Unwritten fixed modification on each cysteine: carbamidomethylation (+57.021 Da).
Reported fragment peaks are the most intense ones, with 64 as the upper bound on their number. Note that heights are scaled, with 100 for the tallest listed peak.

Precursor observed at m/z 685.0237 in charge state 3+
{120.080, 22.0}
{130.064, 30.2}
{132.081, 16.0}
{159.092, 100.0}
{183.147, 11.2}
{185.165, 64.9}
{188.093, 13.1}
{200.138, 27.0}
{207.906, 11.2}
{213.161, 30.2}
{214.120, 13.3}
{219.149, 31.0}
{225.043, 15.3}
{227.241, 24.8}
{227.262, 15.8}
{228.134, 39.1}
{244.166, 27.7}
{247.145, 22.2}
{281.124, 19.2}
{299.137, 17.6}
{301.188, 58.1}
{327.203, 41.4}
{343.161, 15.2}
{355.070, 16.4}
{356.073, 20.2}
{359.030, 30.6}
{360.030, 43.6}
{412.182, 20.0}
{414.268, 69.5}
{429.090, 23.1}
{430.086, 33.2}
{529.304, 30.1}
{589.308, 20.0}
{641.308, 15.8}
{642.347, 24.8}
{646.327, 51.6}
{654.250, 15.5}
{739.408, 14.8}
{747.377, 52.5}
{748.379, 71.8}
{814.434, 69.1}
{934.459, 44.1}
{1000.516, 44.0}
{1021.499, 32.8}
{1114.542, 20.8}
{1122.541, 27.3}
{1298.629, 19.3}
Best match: IVNIDSIPSNWEGVDIGPK
Probability correct: 99%
Mods: none
Precursor error: -1.7 ppm
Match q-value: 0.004
Precursor neutral mass: 2052.049 Da
Residues whose order the peaks leave open: I1-V2, I4-S6, P8-S9, E12-V14, P18-K19
Marked peaks: Imm-W at 159.092, a2 at 185.165, NI-CO internal at 200.138, b2 at 213.161, VN internal at 214.120, NI internal at 228.134, y2 at 244.166, PSN-H2O internal at 281.124, PSN internal at 299.137, y3 at 301.188, b3 at 327.203, NID internal at 343.161, y4 at 414.268, y5 at 529.304, y12-NH3++ at 641.308, b6 at 642.347, y8 at 814.434, y9 at 1000.516, y10 at 1114.542, y12 at 1298.629

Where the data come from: The protein sample was treated with trypsin for digestion. The peptide ions were fragmented by HCD; the mass spectrometer was Q Exactive HF.